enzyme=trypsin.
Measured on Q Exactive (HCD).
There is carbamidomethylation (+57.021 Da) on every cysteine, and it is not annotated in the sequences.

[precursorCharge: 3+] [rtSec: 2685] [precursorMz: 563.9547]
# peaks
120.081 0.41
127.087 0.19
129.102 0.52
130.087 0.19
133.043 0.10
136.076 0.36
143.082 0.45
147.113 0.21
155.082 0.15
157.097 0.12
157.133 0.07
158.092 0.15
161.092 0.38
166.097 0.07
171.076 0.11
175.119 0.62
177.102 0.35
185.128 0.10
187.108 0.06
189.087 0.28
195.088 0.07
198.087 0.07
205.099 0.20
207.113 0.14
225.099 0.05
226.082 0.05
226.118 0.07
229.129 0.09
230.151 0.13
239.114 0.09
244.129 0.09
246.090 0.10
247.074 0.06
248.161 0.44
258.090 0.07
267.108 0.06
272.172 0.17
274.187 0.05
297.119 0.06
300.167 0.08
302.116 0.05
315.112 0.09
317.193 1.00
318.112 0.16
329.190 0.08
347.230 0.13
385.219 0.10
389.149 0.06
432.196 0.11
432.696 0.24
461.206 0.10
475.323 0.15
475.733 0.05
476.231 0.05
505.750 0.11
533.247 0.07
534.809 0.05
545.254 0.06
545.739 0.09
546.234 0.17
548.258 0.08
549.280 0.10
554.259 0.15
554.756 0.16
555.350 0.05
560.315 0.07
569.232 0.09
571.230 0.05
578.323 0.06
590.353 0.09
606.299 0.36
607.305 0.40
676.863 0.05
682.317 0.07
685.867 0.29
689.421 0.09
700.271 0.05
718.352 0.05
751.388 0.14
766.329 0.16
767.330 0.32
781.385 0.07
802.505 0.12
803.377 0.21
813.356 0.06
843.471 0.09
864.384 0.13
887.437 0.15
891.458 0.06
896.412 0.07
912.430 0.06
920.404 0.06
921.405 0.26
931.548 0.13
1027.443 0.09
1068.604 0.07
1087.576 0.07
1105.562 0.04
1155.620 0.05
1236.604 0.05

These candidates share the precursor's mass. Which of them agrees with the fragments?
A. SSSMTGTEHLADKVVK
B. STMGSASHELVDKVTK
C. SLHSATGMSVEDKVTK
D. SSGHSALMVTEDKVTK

B, which is STMGSASHELVDKVTK. Ion types: b and y; matched: 1 for A, 14 for B, 5 for C and 5 for D.

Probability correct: 99%
Assigned peaks:
ion	m/z
y1	147.113
y2	248.161
y3	347.230
y4	475.323
y5	590.353
y6	689.421
y7	802.505
y8	931.548
y9	1068.604
y9++	534.809
y10++	578.323
y13++	685.867
y14++	751.388
b2	189.087
y1-H2O	129.102
y1-NH3	130.087
y2-H2O	230.151
y13-H2O++	676.863
b2-H2O	171.076
b3-H2O	302.116
a2	161.092